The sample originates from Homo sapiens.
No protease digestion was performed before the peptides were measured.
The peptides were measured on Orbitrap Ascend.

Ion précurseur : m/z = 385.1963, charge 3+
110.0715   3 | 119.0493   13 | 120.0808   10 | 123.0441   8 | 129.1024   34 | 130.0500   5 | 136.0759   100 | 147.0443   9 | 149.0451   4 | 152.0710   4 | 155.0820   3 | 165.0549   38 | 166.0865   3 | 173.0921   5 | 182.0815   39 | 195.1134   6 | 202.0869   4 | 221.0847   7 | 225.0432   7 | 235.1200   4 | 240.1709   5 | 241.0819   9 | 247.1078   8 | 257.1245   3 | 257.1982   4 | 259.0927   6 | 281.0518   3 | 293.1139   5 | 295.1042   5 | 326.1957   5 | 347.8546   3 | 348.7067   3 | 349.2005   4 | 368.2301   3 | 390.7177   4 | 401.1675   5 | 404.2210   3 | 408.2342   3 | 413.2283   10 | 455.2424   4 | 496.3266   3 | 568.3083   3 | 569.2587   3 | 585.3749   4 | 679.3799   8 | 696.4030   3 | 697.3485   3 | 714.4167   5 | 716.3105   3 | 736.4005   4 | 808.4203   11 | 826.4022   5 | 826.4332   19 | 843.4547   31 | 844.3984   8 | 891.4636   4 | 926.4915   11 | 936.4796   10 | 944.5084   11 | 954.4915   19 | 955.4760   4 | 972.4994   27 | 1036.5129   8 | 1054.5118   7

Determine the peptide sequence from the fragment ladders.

Converting the precursor at m/z 385.1963 (3+) to neutral mass gives 1152.567 Da.

b series, read from the N-terminus, starting from a proton (1.007):
b2 257.1982: +256.1909 = a gap consistent with K + K
b(n) 585.3749: +328.1767 = residues left unassigned
b(n) 714.4167: +129.0418 = E
b(n) 843.4547: +129.0380 = E
b(n) 972.4994: +129.0447 = E
Last b ion to whole peptide (MH+, less water): 163.06 = Y

That gives (256.1909 Da)(328.1767 Da)EEEY; these steps do not settle the rest.

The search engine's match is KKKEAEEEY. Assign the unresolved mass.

256.1909 = KK (calculated 256.190)
328.1767 = KEA (calculated 328.175)
Calculated mass 1152.566 Da; observed 1152.567 Da.

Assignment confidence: firm
Fragment matches: 129.1024 -> b2 2+, 136.0759 -> imm(Y), 182.0815 -> y1, 240.1709 -> b2-NH3, 241.0819 -> int. EE-H2O, 257.1982 -> b2, 259.0927 -> int. EE, 293.1139 -> y2-H2O, 348.7067 -> b6-H2O 2+, 349.2005 -> b6-NH3 2+, 413.2283 -> b7-H2O 2+, 496.3266 -> b4-H2O, 585.3749 -> b5, 696.4030 -> b6-H2O, 714.4167 -> b6, 826.4332 -> b7-NH3, 843.4547 -> b7, 944.5084 -> a8, 954.4915 -> b8-H2O, 955.4760 -> b8-NH3, 972.4994 -> b8